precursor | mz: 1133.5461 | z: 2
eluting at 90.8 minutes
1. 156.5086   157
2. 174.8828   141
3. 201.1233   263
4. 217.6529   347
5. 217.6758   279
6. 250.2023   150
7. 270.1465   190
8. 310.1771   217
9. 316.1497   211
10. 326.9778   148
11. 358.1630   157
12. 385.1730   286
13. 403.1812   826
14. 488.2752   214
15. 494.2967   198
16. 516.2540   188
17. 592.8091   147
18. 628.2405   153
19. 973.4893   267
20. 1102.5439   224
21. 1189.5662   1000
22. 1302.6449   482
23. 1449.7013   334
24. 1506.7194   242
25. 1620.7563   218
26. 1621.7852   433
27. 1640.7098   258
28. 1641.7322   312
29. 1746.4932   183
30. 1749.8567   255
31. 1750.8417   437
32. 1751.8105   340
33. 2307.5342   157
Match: SSIDIENGFISESQYTYALK with an M+1 precursor
Reliability: 90%
Modified residues: none
Formula: C101H153N23O36
Monoisotopic mass: 2264.0849 Da
Bonds covered: 10 of 19
Assigned peaks: 494.2967 y4, 973.4893 y8, 1102.5439 y9, 1189.5662 y10, 1302.6449 y11, 1449.7013 y12, 1506.7194 y13, 1620.7563 y14, 1749.8567 y15, 403.1812 b4, 516.2540 b5, 270.1465 b3-H2O, 385.1730 b4-H2O, 201.1233 int. SI, 316.1497 int. SID

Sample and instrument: Material from Homo sapiens was analysed. Experimental condition: material: wound fluid; clinical group: fingertip amputation wound; treatment: silicone finger cap. Enzyme used for proteolysis: trypsin. Measurements were performed with Q Exactive HF as the instrument.